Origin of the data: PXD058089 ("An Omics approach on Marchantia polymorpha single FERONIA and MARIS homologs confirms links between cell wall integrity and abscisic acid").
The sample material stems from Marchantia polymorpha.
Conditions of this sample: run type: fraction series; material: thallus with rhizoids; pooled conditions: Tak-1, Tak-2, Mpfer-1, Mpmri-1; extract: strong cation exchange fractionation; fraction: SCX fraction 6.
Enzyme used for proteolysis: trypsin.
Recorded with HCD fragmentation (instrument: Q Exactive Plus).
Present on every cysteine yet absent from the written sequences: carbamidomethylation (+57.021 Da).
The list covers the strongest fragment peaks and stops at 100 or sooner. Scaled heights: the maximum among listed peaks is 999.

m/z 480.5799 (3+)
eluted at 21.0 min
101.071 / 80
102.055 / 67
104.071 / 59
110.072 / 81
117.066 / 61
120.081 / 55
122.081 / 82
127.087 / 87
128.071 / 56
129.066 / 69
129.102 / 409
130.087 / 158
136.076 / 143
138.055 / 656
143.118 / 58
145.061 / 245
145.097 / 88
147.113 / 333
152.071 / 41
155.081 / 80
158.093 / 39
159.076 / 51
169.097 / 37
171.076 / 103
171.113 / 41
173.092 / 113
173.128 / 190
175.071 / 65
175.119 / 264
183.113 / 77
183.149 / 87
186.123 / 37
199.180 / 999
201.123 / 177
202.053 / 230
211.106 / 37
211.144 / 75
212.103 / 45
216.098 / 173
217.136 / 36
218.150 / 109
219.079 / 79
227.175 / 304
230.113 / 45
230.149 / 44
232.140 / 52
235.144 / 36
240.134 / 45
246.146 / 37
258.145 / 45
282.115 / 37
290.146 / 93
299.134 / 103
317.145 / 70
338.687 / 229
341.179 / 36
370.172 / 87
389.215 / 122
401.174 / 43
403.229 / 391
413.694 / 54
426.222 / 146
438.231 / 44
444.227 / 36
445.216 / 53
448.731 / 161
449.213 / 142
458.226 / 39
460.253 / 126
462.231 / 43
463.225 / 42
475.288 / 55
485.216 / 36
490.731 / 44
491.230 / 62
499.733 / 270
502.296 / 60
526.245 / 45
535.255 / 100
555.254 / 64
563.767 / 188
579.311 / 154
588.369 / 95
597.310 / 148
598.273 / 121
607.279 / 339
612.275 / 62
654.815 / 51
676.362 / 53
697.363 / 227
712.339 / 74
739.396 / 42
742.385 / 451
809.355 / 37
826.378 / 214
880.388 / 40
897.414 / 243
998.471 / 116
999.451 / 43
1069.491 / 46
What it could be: {"LLSGATANDHAGNAK": 0.99}
Theoretical neutral mass: 1438.7165 Da; Mass error: +1.0 ppm; Intensity explained: 46%; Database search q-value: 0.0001; Measured neutral mass: 1438.718 Da; Order not fixed by the main ion series: G12-N13
Marked peaks: a2 = 199.180, y1-H2O = 129.102, y13^2 = 607.279, y1 = 147.113, b2 = 227.175, y10^2 = 499.733, y9 = 897.414, y8 = 826.378, y12^2 = 563.767, y2-NH3 = 201.123, SGA internal = 216.098, y1-NH3 = 130.087, y6 = 597.310, y9^2 = 449.213, y5 = 460.253, y4 = 389.215, y13-H2O^2 = 598.273, y10 = 998.471, y2 = 218.150, y11^2 = 535.255, H immonium = 110.072, y7 = 712.339, SGAT internal = 317.145, y12-NH3^2 = 555.254, y10-NH3^2 = 491.230, y8^2 = 413.694, y14-H2O^2 = 654.815, y11 = 1069.491, GAT-H2O internal = 212.103, LSG-H2O internal = 240.134, GAT internal = 230.113, LSG internal = 258.145, y11-H2O^2 = 526.245, y10-H2O^2 = 490.731, y9-NH3 = 880.388, y8-NH3 = 809.355